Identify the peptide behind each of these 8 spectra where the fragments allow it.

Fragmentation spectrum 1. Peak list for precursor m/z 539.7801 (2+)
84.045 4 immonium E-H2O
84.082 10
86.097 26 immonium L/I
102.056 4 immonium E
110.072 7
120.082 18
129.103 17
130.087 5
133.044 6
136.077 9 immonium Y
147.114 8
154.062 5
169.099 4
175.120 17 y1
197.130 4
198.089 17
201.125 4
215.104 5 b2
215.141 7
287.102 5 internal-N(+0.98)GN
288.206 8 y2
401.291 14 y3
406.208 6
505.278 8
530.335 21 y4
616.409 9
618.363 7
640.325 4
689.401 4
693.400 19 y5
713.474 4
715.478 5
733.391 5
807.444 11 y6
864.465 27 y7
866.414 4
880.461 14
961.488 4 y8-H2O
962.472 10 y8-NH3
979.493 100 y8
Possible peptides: {"VN(+0.98)GNYEIIR": "99%"}
Backbone bonds with an ion: 8 of 8
Observed mass: 1077.546 Da

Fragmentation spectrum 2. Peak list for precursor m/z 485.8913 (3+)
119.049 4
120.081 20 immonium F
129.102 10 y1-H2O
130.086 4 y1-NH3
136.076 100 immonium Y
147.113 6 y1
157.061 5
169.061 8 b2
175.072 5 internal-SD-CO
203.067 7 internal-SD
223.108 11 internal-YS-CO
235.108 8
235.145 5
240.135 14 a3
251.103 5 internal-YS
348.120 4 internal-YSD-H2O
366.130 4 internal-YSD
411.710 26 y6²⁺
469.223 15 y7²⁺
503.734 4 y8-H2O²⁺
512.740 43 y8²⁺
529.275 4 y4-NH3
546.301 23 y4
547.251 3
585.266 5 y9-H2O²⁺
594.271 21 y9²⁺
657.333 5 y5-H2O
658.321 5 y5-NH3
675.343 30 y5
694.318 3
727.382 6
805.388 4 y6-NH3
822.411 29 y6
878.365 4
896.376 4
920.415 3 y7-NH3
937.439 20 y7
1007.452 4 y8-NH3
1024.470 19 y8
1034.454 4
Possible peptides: {"(-18.01)-EGVYSDFENREK selected as M+1": "99%"}
Backbone bonds with an ion: 8 of 11
Observed mass: 1454.652 Da (M+1 peak)

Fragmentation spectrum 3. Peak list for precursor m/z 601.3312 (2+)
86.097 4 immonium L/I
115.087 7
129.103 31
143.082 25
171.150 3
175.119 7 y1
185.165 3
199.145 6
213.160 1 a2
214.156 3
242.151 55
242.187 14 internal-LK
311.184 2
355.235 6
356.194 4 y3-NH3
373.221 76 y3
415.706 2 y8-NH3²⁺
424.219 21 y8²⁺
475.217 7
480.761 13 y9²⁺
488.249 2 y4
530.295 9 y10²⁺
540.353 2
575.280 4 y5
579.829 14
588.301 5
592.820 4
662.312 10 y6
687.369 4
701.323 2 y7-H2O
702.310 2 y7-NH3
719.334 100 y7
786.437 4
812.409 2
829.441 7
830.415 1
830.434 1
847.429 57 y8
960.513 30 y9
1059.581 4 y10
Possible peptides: {"(+42.01)-VVLKGSSDPTR selected as M+1": "99%"}
Backbone bonds with an ion: 9 of 10
Observed mass: 1200.648 Da (M+1 peak)

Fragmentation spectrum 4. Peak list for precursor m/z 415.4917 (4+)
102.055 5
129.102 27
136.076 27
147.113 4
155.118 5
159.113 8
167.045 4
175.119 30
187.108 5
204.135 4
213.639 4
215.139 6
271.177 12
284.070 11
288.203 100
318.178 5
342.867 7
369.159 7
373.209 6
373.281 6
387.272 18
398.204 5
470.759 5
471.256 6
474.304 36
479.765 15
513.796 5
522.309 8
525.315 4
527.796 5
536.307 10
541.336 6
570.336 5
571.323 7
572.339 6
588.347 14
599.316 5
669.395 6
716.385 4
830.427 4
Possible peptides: none found
Observed mass: 1657.938 Da

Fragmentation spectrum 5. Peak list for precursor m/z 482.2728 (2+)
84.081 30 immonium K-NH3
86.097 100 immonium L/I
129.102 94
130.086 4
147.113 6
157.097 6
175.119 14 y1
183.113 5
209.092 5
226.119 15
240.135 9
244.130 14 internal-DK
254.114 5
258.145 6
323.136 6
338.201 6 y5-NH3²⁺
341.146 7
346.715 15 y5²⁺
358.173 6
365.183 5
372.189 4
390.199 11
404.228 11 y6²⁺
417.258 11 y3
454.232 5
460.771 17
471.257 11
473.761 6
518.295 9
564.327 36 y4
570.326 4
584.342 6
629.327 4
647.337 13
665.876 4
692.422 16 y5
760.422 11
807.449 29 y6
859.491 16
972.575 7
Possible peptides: {"(+42.01)-IDKFNKR selected as M+1": "90%"}
Backbone bonds with an ion: 5 of 6
Observed mass: 962.531 Da (M+1 peak)

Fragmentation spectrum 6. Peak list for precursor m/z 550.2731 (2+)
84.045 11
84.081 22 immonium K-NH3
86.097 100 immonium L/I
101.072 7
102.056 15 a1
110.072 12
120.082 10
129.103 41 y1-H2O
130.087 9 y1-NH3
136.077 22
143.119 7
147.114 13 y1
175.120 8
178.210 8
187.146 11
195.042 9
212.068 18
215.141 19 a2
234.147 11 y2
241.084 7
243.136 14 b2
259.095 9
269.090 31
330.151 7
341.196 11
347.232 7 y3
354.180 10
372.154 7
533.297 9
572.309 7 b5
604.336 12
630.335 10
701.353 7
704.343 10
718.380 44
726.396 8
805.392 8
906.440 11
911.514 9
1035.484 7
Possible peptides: {"(+42.01)-SISKNT(+79.97)ISK": "90%", "(+42.01)-SIS(+79.97)KNTISK": "5%"}
Backbone bonds with an ion: 5 of 8
Observed mass: 1098.532 Da

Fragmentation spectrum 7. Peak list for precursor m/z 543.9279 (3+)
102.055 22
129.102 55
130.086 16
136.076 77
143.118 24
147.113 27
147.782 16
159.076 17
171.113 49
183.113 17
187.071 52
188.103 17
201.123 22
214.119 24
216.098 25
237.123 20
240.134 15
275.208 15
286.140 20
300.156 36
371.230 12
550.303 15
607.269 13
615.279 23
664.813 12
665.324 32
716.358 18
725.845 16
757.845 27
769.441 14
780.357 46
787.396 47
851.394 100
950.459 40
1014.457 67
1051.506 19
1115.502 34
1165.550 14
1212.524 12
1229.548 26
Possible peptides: not identified
Observed mass: 1628.762 Da

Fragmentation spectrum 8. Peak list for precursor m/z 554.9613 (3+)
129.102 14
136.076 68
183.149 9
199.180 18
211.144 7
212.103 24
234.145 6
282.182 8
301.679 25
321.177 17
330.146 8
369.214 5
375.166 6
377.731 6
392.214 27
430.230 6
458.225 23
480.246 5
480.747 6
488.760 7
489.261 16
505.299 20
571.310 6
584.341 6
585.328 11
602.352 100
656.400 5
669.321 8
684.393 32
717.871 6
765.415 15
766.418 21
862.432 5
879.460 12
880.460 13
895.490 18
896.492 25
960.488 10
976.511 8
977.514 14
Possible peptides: not identified
Observed mass: 1661.862 Da

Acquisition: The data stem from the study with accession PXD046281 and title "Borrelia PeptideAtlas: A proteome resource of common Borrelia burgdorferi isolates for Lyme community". Sample organism: Borreliella burgdorferi. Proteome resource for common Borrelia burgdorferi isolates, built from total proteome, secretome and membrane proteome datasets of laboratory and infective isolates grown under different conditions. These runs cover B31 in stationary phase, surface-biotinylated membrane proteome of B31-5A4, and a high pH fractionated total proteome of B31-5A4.